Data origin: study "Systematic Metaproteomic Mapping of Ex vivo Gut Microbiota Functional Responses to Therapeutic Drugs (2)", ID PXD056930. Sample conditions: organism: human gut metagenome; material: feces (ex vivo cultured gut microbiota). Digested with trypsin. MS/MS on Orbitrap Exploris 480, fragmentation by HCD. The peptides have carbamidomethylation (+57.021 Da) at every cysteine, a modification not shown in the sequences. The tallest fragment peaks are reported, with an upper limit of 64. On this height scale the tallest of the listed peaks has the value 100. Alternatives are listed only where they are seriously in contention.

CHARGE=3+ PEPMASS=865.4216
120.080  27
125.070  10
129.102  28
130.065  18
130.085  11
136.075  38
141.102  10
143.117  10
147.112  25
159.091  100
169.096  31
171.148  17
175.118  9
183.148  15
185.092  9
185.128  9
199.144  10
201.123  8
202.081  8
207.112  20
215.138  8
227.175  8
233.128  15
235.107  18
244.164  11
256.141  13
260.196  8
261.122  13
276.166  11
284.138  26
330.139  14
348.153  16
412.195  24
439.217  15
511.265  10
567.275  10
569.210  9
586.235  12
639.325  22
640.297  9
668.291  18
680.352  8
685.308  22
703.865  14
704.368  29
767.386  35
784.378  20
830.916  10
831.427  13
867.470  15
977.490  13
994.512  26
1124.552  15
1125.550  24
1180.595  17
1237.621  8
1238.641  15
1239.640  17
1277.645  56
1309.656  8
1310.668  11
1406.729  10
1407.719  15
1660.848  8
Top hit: VVNGEDAVPYSWPWQVSLQYEK
Match confidence: high, 99%
Monoisotopic mass: 2593.2489 Da; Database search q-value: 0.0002; Order taken from the database: N3-A7, P9-W12, Q15-V16, Y20-E21
Explained peaks:
120.080  27 ?
125.070  10 ?
129.102  28 y1-18
130.065  18 y2-17^2+
130.085  11 y1-17
136.075  38 imm Y
141.102  10 ?
143.117  10 ?
147.112  25 y1
159.091  100 imm W
169.096  31 ?
171.148  17 a2
175.118  9 ?
183.148  15 ?
185.092  9 ?
185.128  9 ?
199.144  10 b2
201.123  8 int. SL
202.081  8 ?
207.112  20 ?
215.138  8 ?
227.175  8 ?
233.128  15 int. PY-28
235.107  18 ?
244.164  11 ?
256.141  13 ?
260.196  8 ?
261.122  13 int. PY
276.166  11 ?
284.138  26 y4^2+
330.139  14 ?
348.153  16 int. PYS
412.195  24 int. PWQ
439.217  15 y3
511.265  10 int. PWQV
567.275  10 y4
569.210  9 ?
586.235  12 ?
639.325  22 y10^2+
640.297  9 ?
668.291  18 b7-17
680.352  8 y5
685.308  22 b7
703.865  14 ?
704.368  29 ?
767.386  35 y6
784.378  20 b8
830.916  10 ?
831.427  13 ?
867.470  15 ?
977.490  13 y8-17
994.512  26 y8
1124.552  15 ?
1125.550  24 ?
1180.595  17 y9
1237.621  8 ?
1238.641  15 ?
1239.640  17 ?
1277.645  56 y10
1309.656  8 ?
1310.668  11 ?
1406.729  10 ?
1407.719  15 ?
1660.848  8 ?